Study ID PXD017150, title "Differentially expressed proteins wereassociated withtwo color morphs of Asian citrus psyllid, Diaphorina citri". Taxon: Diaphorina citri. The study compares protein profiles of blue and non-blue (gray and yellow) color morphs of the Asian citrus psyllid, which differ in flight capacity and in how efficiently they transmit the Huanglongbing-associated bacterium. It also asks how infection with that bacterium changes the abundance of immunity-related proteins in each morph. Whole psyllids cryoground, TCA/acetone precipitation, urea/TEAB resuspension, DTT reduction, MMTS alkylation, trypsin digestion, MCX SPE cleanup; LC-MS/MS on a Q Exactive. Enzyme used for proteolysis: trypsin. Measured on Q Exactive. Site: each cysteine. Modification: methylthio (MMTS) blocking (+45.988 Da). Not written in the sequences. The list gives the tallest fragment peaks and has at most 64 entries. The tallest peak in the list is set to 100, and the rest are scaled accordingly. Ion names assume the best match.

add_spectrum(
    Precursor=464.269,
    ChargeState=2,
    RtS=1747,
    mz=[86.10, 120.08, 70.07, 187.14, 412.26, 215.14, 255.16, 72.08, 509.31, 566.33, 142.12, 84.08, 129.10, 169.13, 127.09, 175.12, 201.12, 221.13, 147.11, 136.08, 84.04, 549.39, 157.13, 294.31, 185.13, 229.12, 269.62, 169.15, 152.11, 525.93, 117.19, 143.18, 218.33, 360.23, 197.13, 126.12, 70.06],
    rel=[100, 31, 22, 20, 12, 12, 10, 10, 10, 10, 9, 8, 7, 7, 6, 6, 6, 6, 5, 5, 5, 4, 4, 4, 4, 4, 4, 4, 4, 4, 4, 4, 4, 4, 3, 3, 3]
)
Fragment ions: y1 +K 147.11, y4 +PPA 412.26, y5 +P 509.31, y5^2+ 255.16, y6 +G 566.33, b2 +LT 215.14, y1-H2O 129.10, y2-NH3 201.12, b2-H2O 197.13, a2 187.14, immonium P 70.07, immonium K-NH3 84.08, immonium L/I 86.10, immonium F 120.08
Suggested sequence: LTFGPPPAK, near certain, 99%
Elemental formula: C45H70N10O11
Backbone bonds with an ion: 5 of 8
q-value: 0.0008
Protein match: Delta-1-pyrroline-5-carboxylate synthase (LOC103511889, A0A3Q0J2Y8)
Species: Diaphorina citri
Observed mass: 926.523 Da
Order not fixed by the main ion series: L1-T2, P6-A8